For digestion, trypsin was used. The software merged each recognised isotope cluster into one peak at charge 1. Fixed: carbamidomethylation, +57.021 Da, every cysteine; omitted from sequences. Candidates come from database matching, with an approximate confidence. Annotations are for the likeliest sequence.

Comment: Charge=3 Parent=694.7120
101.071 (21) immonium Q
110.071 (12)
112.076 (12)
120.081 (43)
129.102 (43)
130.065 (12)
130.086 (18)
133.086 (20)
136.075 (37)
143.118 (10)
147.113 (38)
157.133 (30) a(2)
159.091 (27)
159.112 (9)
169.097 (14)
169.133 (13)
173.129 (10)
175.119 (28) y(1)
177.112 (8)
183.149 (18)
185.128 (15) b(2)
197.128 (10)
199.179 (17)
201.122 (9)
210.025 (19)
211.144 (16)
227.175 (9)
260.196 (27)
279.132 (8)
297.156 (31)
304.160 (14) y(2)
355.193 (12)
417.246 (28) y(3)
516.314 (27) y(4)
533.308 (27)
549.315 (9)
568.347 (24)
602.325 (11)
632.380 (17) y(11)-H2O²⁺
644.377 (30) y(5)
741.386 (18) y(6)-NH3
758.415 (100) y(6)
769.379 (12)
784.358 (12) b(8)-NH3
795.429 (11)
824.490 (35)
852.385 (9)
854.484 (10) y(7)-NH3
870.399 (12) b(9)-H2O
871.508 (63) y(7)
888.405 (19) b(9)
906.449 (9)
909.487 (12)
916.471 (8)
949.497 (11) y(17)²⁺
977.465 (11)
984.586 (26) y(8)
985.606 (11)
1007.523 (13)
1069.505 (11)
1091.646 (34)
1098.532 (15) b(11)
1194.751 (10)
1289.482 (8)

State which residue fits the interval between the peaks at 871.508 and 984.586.
The gap is 113.078, which matches leucine or isoleucine (L/I), residue mass 113.084.

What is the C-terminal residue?
R, that is, arginine.

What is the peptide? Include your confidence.
AISGQEQSSPLLLNQVLER [99%]

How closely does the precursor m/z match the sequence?
The mass error is +1.2 ppm, as the calculated m/z is 694.7112.

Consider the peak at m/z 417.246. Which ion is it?
m/z 417.246 is y(3): the last 3 residues (LER), charge 1+.